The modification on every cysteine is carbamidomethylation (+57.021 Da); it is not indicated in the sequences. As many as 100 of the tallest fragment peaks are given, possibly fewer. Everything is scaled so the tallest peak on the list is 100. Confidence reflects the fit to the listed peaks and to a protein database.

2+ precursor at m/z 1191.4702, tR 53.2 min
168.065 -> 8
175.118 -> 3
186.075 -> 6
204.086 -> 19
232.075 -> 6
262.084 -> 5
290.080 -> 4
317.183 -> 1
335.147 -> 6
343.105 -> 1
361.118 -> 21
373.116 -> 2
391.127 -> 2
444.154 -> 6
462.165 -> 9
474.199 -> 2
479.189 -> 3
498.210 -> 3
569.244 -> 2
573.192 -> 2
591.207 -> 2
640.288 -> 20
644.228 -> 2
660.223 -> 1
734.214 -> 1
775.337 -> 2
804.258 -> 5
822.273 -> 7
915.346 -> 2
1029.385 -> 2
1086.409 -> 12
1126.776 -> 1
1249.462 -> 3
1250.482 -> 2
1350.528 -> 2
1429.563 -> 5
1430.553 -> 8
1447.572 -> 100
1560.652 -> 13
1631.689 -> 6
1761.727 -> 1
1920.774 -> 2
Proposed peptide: CAETCEALPTYGNCDAAYCR
How sure: 95%
Also possible: none
Theoretical neutral mass: 2380.9181 Da | Precursor error: +3.3 ppm | Explained intensity: 83% | Bonds covered: 16 of 19 | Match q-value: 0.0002 | Precursor neutral mass: 2380.926 Da | Residues whose order the peaks leave open: C1-A2, C5-E6, C14-D15
Fragment ions: 1447.572 y12+ | 361.118 b3+ | 640.288 y5+ | 1560.652 y13+ | 1086.409 y9+ | 462.165 b4+ | 1430.553 y12-NH3+ | 822.273 b7+ | 232.075 b2+ | 1631.689 y14+ | 444.154 b4-H2O+ | 335.147 y2+ | 1429.563 y12-H2O+ | 262.084 internal TC | 804.258 b7-H2O+ | 290.080 internal CE | 1249.462 y10+ | 498.210 y3+ | 175.118 y1+ | 569.244 y4+ | 474.199 internal CEAL | 1350.528 y11+ | 915.346 y7+ | 391.127 internal ETC | 373.116 internal ETC-H2O | 1029.385 y8+ | 1920.774 y16+ | 343.105 b3-H2O+

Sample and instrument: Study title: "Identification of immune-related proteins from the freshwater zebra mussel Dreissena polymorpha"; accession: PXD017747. Organism of origin: Dreissena polymorpha. The proteins were cleaved with trypsin. Mass spectrometer used: Q Exactive HF.